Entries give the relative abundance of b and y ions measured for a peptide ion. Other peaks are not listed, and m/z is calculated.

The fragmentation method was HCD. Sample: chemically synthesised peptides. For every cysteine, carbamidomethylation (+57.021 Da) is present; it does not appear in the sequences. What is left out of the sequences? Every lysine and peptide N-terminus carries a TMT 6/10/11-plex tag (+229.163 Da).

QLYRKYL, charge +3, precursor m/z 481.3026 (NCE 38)
132.1019 10 y(1)
295.1652 18 y(2)
358.2288 89 b(1)
395.7423 28 b(4)(2+)
471.3128 100 b(2)
486.2974 14 y(5)(2+)
542.8395 23 y(6)(2+)
634.3762 54 b(3)
652.4232 39 y(3)
790.4773 10 b(4)

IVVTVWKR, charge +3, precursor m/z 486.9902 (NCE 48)
175.1190 72 y(1)
266.6920 2 y(2)(2+)
343.2543 90 b(1)
359.7317 2 y(3)(2+)
409.2659 2 y(4)(2+)
442.3227 100 b(2)
459.7898 2 y(5)(2+)
509.3240 4 y(6)(2+)
532.3768 3 y(2)
541.3911 44 b(3)
558.8582 7 y(7)(2+)
642.4388 27 b(4)
718.4562 5 y(3)
741.5072 4 b(5)
817.5246 3 y(4)
918.5723 7 y(5)
1017.6407 4 y(6)
1116.7091 3 y(7)

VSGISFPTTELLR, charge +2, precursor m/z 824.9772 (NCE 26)
175.1190 63 y(1)
288.2030 4 y(2)
329.2386 100 b(1)
401.2871 35 y(3)
416.2707 31 b(2)
473.2921 18 b(3)
530.3297 4 y(4)
586.3762 58 b(4)
673.4082 31 b(5)
820.4766 62 b(6)
829.4778 45 y(7)
976.5462 21 y(8)
1018.5771 9 b(8)
1063.5782 59 y(9)
1176.6624 8 y(10)
1233.6837 22 y(11)
1248.6674 27 b(10)
1320.7158 86 y(12)
1361.7513 12 b(11)
1474.8354 24 b(12)

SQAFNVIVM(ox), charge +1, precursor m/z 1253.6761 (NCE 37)
166.0532 2 y(1)
265.1216 2 y(2)
317.2022 10 b(1)
445.2608 28 b(2)
516.2979 33 b(3)
663.3663 32 b(4)
777.4092 100 b(5)
876.4777 50 b(6)
989.5618 19 b(7)
1088.6301 2 b(8)

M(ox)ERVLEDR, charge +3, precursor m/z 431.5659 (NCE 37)
175.1190 100 y(1)
266.6399 1 y(4)(2+)
290.1459 57 y(2)
331.6783 3 b(3)(2+)
381.2125 2 b(4)(2+)
394.2247 20 y(6)(2+)
419.1885 37 y(3)
458.7460 28 y(7)(2+)
506.2482 3 b(2)
532.2725 51 y(4)
559.7893 3 b(7)(2+)
631.3409 26 y(5)

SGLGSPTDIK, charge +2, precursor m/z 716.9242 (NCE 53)
317.2022 69 b(1)
374.2237 100 b(2)
376.2757 60 y(1)
487.3078 43 b(3)
489.3598 43 y(2)
544.3292 48 b(4)
604.3867 12 y(3)
631.3613 18 b(5)
705.4344 2 y(4)
802.4872 6 y(5)
829.4617 1 b(7)
944.4886 8 b(8)

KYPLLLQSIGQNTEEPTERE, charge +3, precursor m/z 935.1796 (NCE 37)
148.0604 1 y(1)
294.2177 8 b(1)(2+)
304.1616 13 y(2)
375.7494 31 b(2)(2+)
424.2757 11 b(3)(2+)
433.2041 3 y(3)
480.8178 93 b(4)(2+)
534.2518 2 y(4)
537.3598 100 b(5)(2+)
587.4281 21 b(1)
593.9019 46 b(6)(2+)
631.3046 40 y(5)
657.9311 36 b(7)(2+)
701.4471 18 b(8)(2+)
750.4915 14 b(2)
757.9892 1 b(9)(2+)
760.3472 12 y(6)
786.4999 3 b(10)(2+)
847.5442 2 b(3)
850.5292 1 b(11)(2+)
889.3898 5 y(7)
960.6282 9 b(4)
990.4374 6 y(8)
1073.7123 10 b(5)
1104.4803 8 y(9)
1186.7964 6 b(6)
1232.5389 3 y(10)
1289.5604 17 y(11)
1401.8870 1 b(8)
1402.6445 3 y(12)
1489.6765 5 y(13)
1617.7351 1 y(14)

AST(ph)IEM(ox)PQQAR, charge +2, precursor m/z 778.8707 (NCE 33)
175.1190 58 y(1)
246.1561 17 y(2)
301.2073 72 b(1)
374.2146 11 y(3)
388.2393 41 b(2)
569.2534 23 b(3)
599.3260 90 y(5)
746.3614 93 y(6)
811.3800 100 b(5)
875.4040 36 y(7)
958.4154 24 b(6)
988.4880 60 y(8)

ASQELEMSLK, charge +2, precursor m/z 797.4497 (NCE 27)
301.2073 74 b(1)
376.2757 100 y(1)
388.2393 36 b(2)
489.3598 33 y(2)
516.2979 30 b(3)
576.3918 45 y(3)
645.3405 63 b(4)
647.3497 3 y(9)(2+)
707.4323 58 y(4)
758.4246 33 b(5)
836.4749 35 y(5)
887.4672 52 b(6)
949.5590 31 y(6)
1018.5077 21 b(7)
1078.6016 12 y(7)
1105.5397 15 b(8)
1206.6602 4 y(8)
1218.6238 8 b(9)
1293.6921 19 y(9)

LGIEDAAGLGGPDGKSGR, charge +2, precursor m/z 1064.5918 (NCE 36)
175.1190 20 y(1)
319.1725 3 y(3)
343.2543 18 b(1)
400.2757 11 b(2)
513.3598 13 b(3)
642.4024 10 b(4)
686.3807 6 y(13)(2+)
733.4518 100 y(5)
757.4293 36 b(5)
828.4664 10 b(6)
848.4788 6 y(6)
899.5035 11 b(7)
945.5315 5 y(7)
956.5250 13 b(8)
977.5359 5 b(17)(2+)
1002.5530 6 y(8)
1059.5745 11 y(9)
1069.6091 9 b(9)
1126.6306 7 b(10)
1183.6520 8 b(11)
1229.6799 7 y(11)
1300.7170 4 y(12)
1371.7542 19 y(13)
1395.7317 22 b(13)
1486.7811 4 y(14)
1785.9292 5 y(17)

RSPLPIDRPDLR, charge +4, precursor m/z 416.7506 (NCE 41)
175.1190 31 y(1)
193.6393 24 b(1)(2+)
237.1553 6 b(2)(2+)
250.6450 2 y(4)(2+)
285.6817 2 b(3)(2+)
288.2030 100 y(2)
328.6956 5 y(5)(2+)
342.2237 23 b(4)(2+)
386.2090 3 y(6)(2+)
386.2713 3 b(1)
388.9065 1 b(8)(3+)
390.7501 11 b(5)(2+)
403.2299 6 y(3)
442.7511 2 y(7)(2+)
447.2921 3 b(6)(2+)
459.5998 6 b(10)(3+)
473.3033 1 b(2)
491.2774 8 y(8)(2+)
500.2827 13 y(4)
504.8056 10 b(7)(2+)
570.3561 2 b(3)
596.3458 4 y(10)(2+)
639.8619 1 y(11)(2+)
683.4402 4 b(4)